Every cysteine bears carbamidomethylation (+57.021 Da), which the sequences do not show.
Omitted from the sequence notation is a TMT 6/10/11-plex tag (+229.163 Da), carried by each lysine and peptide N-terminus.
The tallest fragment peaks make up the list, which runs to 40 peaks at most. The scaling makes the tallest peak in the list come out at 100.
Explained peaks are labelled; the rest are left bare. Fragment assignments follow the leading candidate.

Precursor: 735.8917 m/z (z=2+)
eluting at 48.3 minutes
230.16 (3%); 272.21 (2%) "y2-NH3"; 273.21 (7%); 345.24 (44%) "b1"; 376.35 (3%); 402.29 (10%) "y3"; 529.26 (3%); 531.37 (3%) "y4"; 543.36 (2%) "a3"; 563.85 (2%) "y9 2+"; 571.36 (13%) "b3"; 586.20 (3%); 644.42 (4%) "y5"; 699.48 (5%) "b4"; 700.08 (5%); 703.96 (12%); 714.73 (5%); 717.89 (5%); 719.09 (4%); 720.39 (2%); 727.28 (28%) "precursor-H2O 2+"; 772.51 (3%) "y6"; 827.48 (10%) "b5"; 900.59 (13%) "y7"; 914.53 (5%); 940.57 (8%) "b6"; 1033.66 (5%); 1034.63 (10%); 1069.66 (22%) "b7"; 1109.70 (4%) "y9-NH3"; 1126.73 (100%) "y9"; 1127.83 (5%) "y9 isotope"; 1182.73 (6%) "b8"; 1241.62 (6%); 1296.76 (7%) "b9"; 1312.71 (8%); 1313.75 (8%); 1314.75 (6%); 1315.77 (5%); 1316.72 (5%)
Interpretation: DPEQQLELNR
How sure: 99%
Molecular formula: C59[13C]4H104N17[15N]O22
Theoretical neutral mass: 1469.7677 Da
Mass error: +0.8 ppm
Cleavages seen: 8 of 9
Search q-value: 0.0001
From protein: Protein TMEPAI (PMEPA1, Q969W9)
Precursor neutral mass: 1469.769 Da

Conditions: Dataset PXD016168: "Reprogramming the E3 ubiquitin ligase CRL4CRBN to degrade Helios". The sample was obtained from Homo sapiens. Conditions of this sample: run type: fraction series; strain: Jurkat; material: cells; health: T-cell acute lymphoblastic leukemia cell line; time: 4 hours; tmt channels: vehicle (DMSO) x3, ALV1 1 µM, ALV2 1 µM; fraction: 14. Proteolytic enzyme: trypsin. Instrument: Orbitrap Fusion Lumos, CID. Expect fragment mass errors of up to 0.5 m/z.